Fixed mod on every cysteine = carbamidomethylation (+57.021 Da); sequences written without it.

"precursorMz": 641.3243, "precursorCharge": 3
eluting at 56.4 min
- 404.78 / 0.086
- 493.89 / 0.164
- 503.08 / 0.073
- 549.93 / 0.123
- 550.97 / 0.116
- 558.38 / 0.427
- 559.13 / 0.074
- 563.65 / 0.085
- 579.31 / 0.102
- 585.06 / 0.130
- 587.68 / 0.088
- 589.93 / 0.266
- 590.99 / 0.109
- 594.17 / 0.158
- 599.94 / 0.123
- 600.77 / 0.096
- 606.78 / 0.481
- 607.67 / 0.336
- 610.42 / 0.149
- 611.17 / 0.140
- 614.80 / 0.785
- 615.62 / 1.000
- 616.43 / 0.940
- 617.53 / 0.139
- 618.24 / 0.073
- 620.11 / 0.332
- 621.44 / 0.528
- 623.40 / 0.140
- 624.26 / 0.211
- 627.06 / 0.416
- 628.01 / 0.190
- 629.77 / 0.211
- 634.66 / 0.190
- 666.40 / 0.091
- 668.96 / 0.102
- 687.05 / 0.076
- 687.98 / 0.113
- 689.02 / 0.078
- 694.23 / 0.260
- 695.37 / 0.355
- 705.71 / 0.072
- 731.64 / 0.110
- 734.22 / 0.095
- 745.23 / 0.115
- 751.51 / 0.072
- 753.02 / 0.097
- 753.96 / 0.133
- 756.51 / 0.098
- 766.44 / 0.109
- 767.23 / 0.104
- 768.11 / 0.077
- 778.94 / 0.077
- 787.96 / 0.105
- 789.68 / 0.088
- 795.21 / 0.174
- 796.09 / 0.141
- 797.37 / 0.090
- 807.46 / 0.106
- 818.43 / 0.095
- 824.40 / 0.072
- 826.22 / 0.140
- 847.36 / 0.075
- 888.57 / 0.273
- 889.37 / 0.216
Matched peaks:
- 694.23: y6
- 807.46: y7 +L
- 766.44: b7
- 493.89: b9^2 +GY
- 558.38: b10^2 +E
- 614.80: b11^2 +L
- 687.05: b13^2 +GS
- 888.57: b16^2 +CGW
Top hit: RPLGQLTGYELGSCGWK
Est. probability: 98%
Modifications: only the fixed ones
Chemical formula: C85H132N24O25S
Mass error: -0.3 ppm
Order not fixed by the main ion series: R1-T7, G8-Y9, G12-S13, C14-W16

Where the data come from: Proteolytic enzyme: trypsin. Fragmentation by CID. Low-resolution MS/MS; allow 0.5 m/z on fragment masses.